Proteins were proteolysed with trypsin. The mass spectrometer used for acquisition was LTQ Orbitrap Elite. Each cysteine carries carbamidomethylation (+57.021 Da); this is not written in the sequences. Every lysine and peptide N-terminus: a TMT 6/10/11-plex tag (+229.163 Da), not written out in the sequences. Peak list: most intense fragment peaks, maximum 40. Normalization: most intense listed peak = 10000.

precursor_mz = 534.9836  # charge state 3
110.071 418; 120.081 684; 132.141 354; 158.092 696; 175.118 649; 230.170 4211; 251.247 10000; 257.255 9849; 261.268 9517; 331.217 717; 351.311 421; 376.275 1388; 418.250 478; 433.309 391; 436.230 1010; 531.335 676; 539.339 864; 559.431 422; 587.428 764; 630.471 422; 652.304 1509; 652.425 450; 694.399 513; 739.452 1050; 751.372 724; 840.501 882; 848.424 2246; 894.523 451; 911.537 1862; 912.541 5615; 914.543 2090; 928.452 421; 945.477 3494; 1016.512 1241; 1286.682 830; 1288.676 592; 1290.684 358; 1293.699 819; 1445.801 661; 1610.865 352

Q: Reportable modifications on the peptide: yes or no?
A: No reportable modification.

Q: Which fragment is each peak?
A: immonium F = 120.081, y1-NH3 = 158.092, y1 = 175.118, intact tag = 230.170, y4 = 436.230, a1 = 559.431, b1 = 587.428, a2 = 630.471, y6 = 652.304, y7 = 751.372, y8 = 848.424, y9-NH3 = 928.452, y9 = 945.477, y10 = 1016.512

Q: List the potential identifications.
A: KAPPVSEFGGR [99%]

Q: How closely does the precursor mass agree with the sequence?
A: theoretical_mz=534.9838; error=-0.3 ppm.

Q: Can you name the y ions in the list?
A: y1, y4, y6, y7, y8, y9 and y10.

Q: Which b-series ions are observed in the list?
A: b1.